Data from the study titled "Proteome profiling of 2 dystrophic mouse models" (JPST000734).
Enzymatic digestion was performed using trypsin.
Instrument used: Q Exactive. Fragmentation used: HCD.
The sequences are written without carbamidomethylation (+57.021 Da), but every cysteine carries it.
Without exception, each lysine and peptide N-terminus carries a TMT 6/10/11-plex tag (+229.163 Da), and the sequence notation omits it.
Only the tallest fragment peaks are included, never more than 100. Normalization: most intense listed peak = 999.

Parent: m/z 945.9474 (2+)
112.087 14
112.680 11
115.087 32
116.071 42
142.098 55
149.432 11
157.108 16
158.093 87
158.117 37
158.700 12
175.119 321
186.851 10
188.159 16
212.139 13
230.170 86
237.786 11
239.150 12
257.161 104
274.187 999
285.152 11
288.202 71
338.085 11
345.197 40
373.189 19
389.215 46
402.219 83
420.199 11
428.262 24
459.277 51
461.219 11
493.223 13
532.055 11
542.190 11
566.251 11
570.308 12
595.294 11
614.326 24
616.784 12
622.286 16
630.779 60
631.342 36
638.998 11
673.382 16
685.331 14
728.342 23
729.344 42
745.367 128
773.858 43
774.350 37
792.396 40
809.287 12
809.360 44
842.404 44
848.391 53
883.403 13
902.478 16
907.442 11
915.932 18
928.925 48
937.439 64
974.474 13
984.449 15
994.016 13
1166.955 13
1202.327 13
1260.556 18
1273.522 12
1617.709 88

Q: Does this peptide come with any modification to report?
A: None to report.

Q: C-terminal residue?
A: R, that is, arginine.

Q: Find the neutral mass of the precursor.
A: Multiplying (m/z − 1.00728) by 2 gives a neutral mass of 1889.880 Da.

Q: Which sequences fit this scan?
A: DREDQEEELEDVR
Conf.: 0.99

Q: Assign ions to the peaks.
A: 175.119 -> y1, 274.187 -> y2, 389.215 -> y3, 631.342 -> y5, 773.858 -> y12^2+, 345.197 -> b1, 745.367 -> b4, 1260.556 -> b8, 630.779 -> b8^2+, 1617.709 -> b11, 809.360 -> b11^2+, 157.108 -> y1-18, 158.093 -> y1-17, 257.161 -> y2-17, 728.342 -> b4-17, 493.223 -> b6-17^2+, 937.439 -> precursor-17^2+, 112.087 -> Imm-R-17, 230.170 -> whole tag

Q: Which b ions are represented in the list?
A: b1, b4, b8 and b11.

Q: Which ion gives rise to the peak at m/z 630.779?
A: The identity of the m/z 630.779 peak is b8^2+: the first 8 residues (DREDQEEE), charge 2+.

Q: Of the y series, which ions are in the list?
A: y1, y2, y3, y5 and y12.

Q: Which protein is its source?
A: Myosin XVIIIb (Myo18b, E9PV66), residues 1775 to 1787.